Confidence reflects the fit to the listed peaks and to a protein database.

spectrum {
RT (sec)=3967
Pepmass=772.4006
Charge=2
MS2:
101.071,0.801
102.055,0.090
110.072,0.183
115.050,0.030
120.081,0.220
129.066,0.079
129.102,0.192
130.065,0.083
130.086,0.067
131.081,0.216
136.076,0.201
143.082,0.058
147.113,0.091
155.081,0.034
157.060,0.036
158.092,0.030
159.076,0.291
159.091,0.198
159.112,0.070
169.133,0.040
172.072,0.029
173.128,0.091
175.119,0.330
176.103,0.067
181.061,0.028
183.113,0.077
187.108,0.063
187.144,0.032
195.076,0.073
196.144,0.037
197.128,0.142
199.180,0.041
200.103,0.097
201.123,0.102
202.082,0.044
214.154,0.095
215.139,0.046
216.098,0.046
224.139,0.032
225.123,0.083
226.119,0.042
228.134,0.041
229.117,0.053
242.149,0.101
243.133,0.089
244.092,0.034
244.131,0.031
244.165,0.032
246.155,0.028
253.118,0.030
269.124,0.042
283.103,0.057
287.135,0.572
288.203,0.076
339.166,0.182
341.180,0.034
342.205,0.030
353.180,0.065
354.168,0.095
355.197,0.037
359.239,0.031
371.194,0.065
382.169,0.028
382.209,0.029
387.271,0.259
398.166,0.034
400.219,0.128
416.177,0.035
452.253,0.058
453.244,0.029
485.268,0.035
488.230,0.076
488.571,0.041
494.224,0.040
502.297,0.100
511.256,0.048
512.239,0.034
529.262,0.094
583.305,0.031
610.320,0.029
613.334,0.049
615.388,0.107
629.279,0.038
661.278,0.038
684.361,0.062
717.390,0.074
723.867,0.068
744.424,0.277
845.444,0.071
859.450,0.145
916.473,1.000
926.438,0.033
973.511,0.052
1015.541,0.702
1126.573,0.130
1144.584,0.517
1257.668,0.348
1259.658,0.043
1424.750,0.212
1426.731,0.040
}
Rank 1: SAQLEVGDEIDVIR
Confidence: high
PTMs: none | Mass error: -1.5 ppm | Intensity explained: 64% | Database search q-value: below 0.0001 | Protein: MIP05919p (Dmel\CG4884, Q9VAX9) | Protein positions: 120-133 | Taxon: Drosophila melanogaster | Precursor neutral mass: 1542.787 Da
Ion assignments:
ion	m/z
Q immonium	101.071
E immonium	102.055
a2	131.081
y1-NH3	158.092
b2	159.076
y1	175.119
AQ internal	200.103
EV-CO internal	201.123
QL-CO internal	214.154
LE-CO internal	215.139
LE-H2O internal	225.123
EV internal	229.117
QL internal	242.149
LE internal	243.133
b3-H2O	269.124
b3	287.135
y2	288.203
QLE-H2O internal	353.180
QLE internal	371.194
b4-H2O	382.209
y3	387.271
b4	400.219
y4-NH3	485.268
y4	502.297
b5-H2O	511.256
b5-NH3	512.239
b5	529.262
b6-H2O	610.320
y5	615.388
y12-H2O 2+	684.361
y6	744.424
y7	859.450
y8	916.473
y9	1015.541
y10-H2O	1126.573
y10	1144.584
y11	1257.668

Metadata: The sample analysed here came from Drosophila melanogaster. Digestion protease: trypsin. Instrument and fragmentation method: Q Exactive, HCD.